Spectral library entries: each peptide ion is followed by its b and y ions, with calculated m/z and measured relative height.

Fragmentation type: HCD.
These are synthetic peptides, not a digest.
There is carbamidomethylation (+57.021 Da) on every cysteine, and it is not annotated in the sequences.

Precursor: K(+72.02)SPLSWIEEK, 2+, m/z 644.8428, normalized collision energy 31
- 1001.530(999) "y8+"
- 288.155(403) "b2+"
- 501.269(346) "y8++"
- 791.393(335) "y6+"
- 704.361(149) "y5+"
- 518.282(146) "y4+"
- 405.198(144) "y3+"
- 385.208(142) "b3+"
- 1088.562(136) "y9+"
- 904.477(135) "y7+"
- 147.113(122) "y1+"
- 276.155(81) "y2+"
- 498.292(67) "b4+"
- 396.200(23) "y6++"
- 771.404(18) "b6+"
- 507.269(14) "b8++"
- 544.785(11) "y9++"
- 452.742(6) "y7++"
- 386.205(4) "b6++"
- 884.488(2) "b7+"

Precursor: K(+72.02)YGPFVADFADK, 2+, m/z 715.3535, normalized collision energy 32
- 1066.520(999) "y10+"
- 666.309(522) "y6+"
- 1009.499(478) "y9+"
- 421.208(400) "b3+"
- 364.187(371) "b2+"
- 765.378(295) "y7+"
- 595.272(266) "y5+"
- 1229.584(264) "y11+"
- 480.245(262) "y4+"
- 262.140(238) "y2+"
- 147.113(149) "y1+"
- 912.446(122) "y8+"
- 615.295(100) "y11++"
- 533.764(71) "y10++"
- 333.177(66) "y3+"
- 764.398(43) "b6+"
- 505.253(30) "y9++"
- 665.329(12) "b5+"
- 518.261(8) "b4+"
- 1283.594(8) "b11+"
- 642.301(6) "b11++"
- 418.221(6) "b7++"
- 950.462(3) "b8+"

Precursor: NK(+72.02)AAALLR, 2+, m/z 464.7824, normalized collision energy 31
- 614.398(999) "y6+"
- 543.361(493) "y5+"
- 315.166(475) "b2+"
- 175.119(190) "y1+"
- 386.203(136) "b3+"
- 472.324(136) "y4+"
- 407.761(69) "y7++"
- 288.203(66) "y2+"
- 401.287(56) "y3+"
- 814.515(45) "y7+"
- 457.241(31) "b4+"
- 641.362(8) "b6+"
- 528.278(7) "b5+"
- 321.184(1) "b6++"
- 307.703(1) "y6++"

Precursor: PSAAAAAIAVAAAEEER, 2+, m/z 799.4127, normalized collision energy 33
- 945.464(999) "y9+"
- 1129.585(727) "y11+"
- 1200.622(685) "y12+"
- 1058.548(684) "y10+"
- 1271.659(410) "y13+"
- 775.358(374) "y7+"
- 874.427(369) "y8+"
- 327.166(359) "b4+"
- 256.129(328) "b3+"
- 540.278(300) "b7+"
- 469.241(294) "b6+"
- 398.203(293) "b5+"
- 175.119(261) "y1+"
- 1342.696(188) "y14+"
- 704.321(175) "y6+"
- 304.162(144) "y2+"
- 185.092(120) "b2+"
- 633.284(100) "y5+"
- 1413.733(92) "y15+"
- 653.362(83) "b8+"
- 1500.765(80) "y16+"
- 433.204(77) "y3+"
- 724.399(63) "b9+"

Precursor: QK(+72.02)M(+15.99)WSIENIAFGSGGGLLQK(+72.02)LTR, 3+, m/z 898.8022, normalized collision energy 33
- 1258.711(999) "y12+"
- 175.119(896) "y1+"
- 1405.780(492) "y13+"
- 830.509(409) "y6+"
- 1114.658(409) "y10+"
- 1105.498(303) "b8+"
- 589.367(291) "y4+"
- 1057.636(291) "y9+"
- 329.182(277) "b2+"
- 1476.817(263) "y14+"
- 717.425(251) "y5+"

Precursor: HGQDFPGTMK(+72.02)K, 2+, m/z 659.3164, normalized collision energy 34
- 733.391(999) "y6+"
- 195.088(959) "b2+"
- 347.229(724) "y2+"
- 585.242(638) "b5+"
- 1180.567(592) "y10+"
- 438.173(539) "b4+"
- 880.460(423) "y7+"
- 147.113(420) "y1+"
- 971.404(396) "b9+"
- 478.269(228) "y3+"
- 840.363(184) "b8+"
- 636.339(176) "y5+"
- 995.487(174) "y8+"
- 1171.520(133) "b10+"
- 579.317(112) "y4+"
- 1123.545(108) "y9+"
- 323.146(103) "b3+"
- 682.294(74) "b6+"

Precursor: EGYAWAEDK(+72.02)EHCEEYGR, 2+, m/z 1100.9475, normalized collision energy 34
- 350.135(999) "b3+"
- 395.204(733) "y3+"
- 175.119(426) "y1+"
- 653.289(372) "y5+"
- 524.246(349) "y4+"
- 187.071(340) "b2+"
- 232.140(321) "y2+"
- 421.172(311) "b4+"
- 678.288(184) "b6+"

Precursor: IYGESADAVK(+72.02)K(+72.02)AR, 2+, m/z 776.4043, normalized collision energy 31
- 1275.654(999) "y11+"
- 1089.590(871) "y9+"
- 646.388(548) "y4+"
- 277.155(519) "b2+"
- 931.521(479) "y7+"
- 816.494(375) "y6+"
- 1002.558(355) "y8+"
- 334.176(271) "b3+"
- 446.272(252) "y3+"
- 745.457(234) "y5+"
- 175.119(204) "y1+"
- 246.156(181) "y2+"
- 1218.632(113) "y10+"
- 463.219(110) "b4+"
- 1438.717(93) "y12+"
- 719.862(35) "y12++"
- 621.288(23) "b6+"
- 736.315(22) "b7+"
- 906.420(21) "b9+"
- 638.331(20) "y11++"
- 466.264(11) "y7++"
- 807.352(9) "b8+"
- 609.820(9) "y10++"
- 550.251(8) "b5+"
- 1106.536(6) "b10+"
- 408.751(5) "y6++"
- 545.299(3) "y9++"
- 1377.690(3) "b12+"

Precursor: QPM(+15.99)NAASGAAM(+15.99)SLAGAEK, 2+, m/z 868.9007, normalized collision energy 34
- 404.214(999) "y4+"
- 475.251(699) "y5+"
- 1108.530(548) "y12+"
- 147.113(438) "y1+"
- 1179.567(389) "y13+"
- 1021.498(363) "y11+"
- 675.367(340) "y7+"
- 276.155(303) "y2+"
- 226.119(214) "b2+"
- 893.440(194) "y9+"
- 588.335(185) "y6+"
- 347.193(162) "y3+"

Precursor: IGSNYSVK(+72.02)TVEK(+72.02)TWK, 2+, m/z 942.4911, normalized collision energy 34
- 1163.631(999) "y8+"
- 1349.731(819) "y10+"
- 963.515(810) "y7+"
- 1262.699(478) "y9+"
- 763.398(415) "y5+"
- 862.467(366) "y6+"
- 634.356(363) "y4+"
- 434.240(315) "y3+"
- 333.192(299) "y2+"
- 1512.794(188) "y11+"
- 147.113(179) "y1+"
- 171.113(175) "b2+"
- 258.145(164) "b3+"
- 535.251(116) "b5+"
- 372.188(116) "b4+"
- 622.283(63) "b6+"
- 1770.891(39) "y14+"

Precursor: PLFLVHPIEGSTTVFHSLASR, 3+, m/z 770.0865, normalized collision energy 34
- 817.432(999) "y7+"
- 358.213(981) "b3+"
- 211.144(952) "b2+"
- 670.363(825) "y6+"
- 533.304(779) "y5+"
- 801.418(734) "y15++"
- 471.297(631) "b4+"
- 1601.828(515) "y15+"
- 707.424(492) "b6+"
- 1391.691(487) "y13+"
- 916.500(386) "y8+"
- 869.947(385) "y16++"
- 175.119(373) "y1+"
- 335.685(372) "y6++"
- 1262.649(370) "y12+"
- 1017.548(275) "y9+"
- 570.365(270) "b5+"
- 696.349(215) "y13++"
- 1118.595(206) "y10+"
- 446.272(184) "y4+"
- 1504.775(157) "y14+"
- 409.219(149) "y7++"
- 1049.558(137) "y19++"
- 333.188(114) "y3+"
- 1205.627(114) "y11+"
- 1491.821(110) "b14+"
- 631.828(92) "y12++"
- 919.481(83) "y17++"
- 1638.889(80) "b15+"
- 1046.603(77) "b9+"
- 752.891(69) "y14++"
- 1190.657(59) "b11+"
- 458.754(57) "y8++"
- 509.277(50) "y9++"
- 1291.704(49) "b12+"
- 262.151(42) "y2+"

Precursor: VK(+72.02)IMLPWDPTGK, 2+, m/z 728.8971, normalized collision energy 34
- 800.394(999) "y7+"
- 402.235(968) "y4+"
- 300.192(861) "b2+"
- 413.276(437) "b3+"
- 1157.602(359) "y10+"
- 1044.518(318) "y9+"
- 913.478(249) "y8+"
- 517.262(200) "y5+"
- 544.316(117) "b4+"
- 204.134(82) "y2+"
- 305.182(57) "y3+"
- 703.341(54) "y6+"
- 147.113(25) "y1+"
- 657.400(19) "b5+"
- 400.701(14) "y7++"
- 1357.718(8) "y11+"
- 679.363(7) "y11++"
- 457.243(4) "y8++"

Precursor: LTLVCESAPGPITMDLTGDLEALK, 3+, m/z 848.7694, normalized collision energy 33
- 846.457(999) "y8+"
- 745.409(874) "y7+"
- 1074.568(744) "y10+"
- 1306.656(495) "y12+"
- 959.541(462) "y9+"
- 1205.608(407) "y11+"
- 573.361(350) "y5+"
- 331.234(341) "y3+"
- 874.434(305) "b8+"
- 147.113(275) "y1+"
- 215.139(270) "b2+"
- 835.937(245) "y16++"
- 260.197(239) "y2+"
- 460.277(211) "y4+"
- 1028.508(204) "b10+"
- 688.388(150) "y6+"
- 328.223(128) "b3+"
- 427.292(114) "b4+"
- 716.365(73) "b6+"
- 587.322(70) "b5+"
- 803.397(68) "b7+"
- 1419.740(51) "y13+"
- 1238.645(44) "b12+"
- 758.900(43) "y14++"
- 1125.561(36) "b11+"
- 1670.867(30) "y16+"
- 1573.814(28) "y15+"
- 710.374(24) "y13++"
- 1339.693(19) "b13+"

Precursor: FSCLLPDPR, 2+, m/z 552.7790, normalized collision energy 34
- 272.172(999) "y2+"
- 175.119(94) "y1+"
- 597.336(81) "y5+"
- 484.251(77) "y4+"
- 395.138(63) "b3+"
- 710.420(62) "y6+"
- 870.450(47) "y7+"
- 387.199(41) "y3+"
- 957.482(37) "y8+"
- 235.108(31) "b2+"
- 508.222(30) "b4+"